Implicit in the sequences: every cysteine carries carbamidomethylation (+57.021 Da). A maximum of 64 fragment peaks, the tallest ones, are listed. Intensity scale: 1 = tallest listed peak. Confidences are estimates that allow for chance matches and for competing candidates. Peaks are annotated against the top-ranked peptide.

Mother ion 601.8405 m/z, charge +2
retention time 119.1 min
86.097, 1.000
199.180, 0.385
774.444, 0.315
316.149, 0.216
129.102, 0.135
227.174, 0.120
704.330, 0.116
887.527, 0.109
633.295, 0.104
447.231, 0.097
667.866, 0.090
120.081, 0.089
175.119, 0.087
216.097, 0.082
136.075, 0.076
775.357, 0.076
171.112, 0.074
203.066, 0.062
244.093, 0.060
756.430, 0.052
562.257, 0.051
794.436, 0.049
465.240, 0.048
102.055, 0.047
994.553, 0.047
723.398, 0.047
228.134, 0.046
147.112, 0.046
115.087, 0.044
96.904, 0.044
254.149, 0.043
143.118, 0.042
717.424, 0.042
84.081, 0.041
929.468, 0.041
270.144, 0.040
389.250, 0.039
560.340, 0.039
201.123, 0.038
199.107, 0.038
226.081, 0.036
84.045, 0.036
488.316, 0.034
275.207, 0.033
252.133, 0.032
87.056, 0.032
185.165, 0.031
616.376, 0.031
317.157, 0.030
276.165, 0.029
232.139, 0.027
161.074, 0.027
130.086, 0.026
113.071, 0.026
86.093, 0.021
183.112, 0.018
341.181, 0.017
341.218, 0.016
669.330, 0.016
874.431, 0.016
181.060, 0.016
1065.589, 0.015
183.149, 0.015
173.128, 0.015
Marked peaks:
84.045 imm. Q-NH3
86.097 imm. L/I
143.118 int. LG-CO
171.112 int. LG
175.119 y1
199.180 int. LL-CO
203.066 b2
227.174 int. LL
228.134 int. QV
276.165 y2
316.149 b3
341.218 int. QVI
389.250 y3
488.316 y4
616.376 y5
717.424 y6
756.430 y7-H2O
774.444 y7
887.527 y8
Shortlist:
1. SDLLGTQVITR: 0.99
PTMs: none
Molecular formula: C51H91N15O18
Calculated mass: 1201.6667 Da
Precursor mass error: -0.2 ppm
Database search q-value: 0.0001
Measured neutral mass: 1201.666 Da
Residues the ladder does not order: S1-D2

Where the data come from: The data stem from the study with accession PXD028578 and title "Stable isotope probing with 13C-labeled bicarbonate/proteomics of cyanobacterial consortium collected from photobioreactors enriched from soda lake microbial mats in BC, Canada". Conditions of this sample: organism: cyanobacterial consortium (Candidatus Phormidium alkaliphilum with heterotrophic bacteria); material: cell pellet; treatment: 13C-bicarbonate (2% 13C); setting: stirred photobioreactor, 16:8 h light:dark. Proteins were subjected to digestion with trypsin. Acquisition details: instrument Q Exactive, fragmentation HCD.